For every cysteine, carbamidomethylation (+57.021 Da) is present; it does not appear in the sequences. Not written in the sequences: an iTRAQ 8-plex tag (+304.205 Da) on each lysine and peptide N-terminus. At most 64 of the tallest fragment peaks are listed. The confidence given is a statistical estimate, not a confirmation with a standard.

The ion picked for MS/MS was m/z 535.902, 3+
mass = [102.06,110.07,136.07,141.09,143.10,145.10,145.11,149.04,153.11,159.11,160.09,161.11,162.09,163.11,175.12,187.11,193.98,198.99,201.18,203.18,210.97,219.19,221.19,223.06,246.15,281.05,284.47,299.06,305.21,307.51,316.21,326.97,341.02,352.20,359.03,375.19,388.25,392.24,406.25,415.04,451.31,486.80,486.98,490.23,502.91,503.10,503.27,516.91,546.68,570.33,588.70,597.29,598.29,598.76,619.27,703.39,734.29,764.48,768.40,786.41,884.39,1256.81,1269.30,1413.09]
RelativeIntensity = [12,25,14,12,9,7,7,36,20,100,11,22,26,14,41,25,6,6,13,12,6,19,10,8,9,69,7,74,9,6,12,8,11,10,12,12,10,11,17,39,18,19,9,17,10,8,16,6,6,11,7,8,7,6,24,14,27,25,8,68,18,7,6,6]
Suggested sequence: TLS[+79.9663]DADEDEAR [90%]
Modifications: phosphorylation on S3
Monoisotopic mass: 1604.6874 Da
Matched intensity: 15%
Bonds covered: 6 of 10
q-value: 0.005
From protein: RanBD1 domain-containing protein (PHATRDRAFT_49127, B7G9K6)
Position in protein: 24-34
Neutral mass: 1604.684 Da
Matched peaks: 175.12 = y1, 246.15 = y2, 490.23 = y4, 619.27 = y5, 734.29 = y6, 406.25 = b1, 703.39 = b4-H3PO4, 102.06 = Imm-E, 305.21 = tag ion

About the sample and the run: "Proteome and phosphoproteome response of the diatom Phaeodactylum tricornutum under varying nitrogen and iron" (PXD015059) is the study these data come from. Sample: Phaeodactylum tricornutum. Sample details: material: cells. Cleavage enzyme: trypsin. Source instrument: LTQ Orbitrap Velos.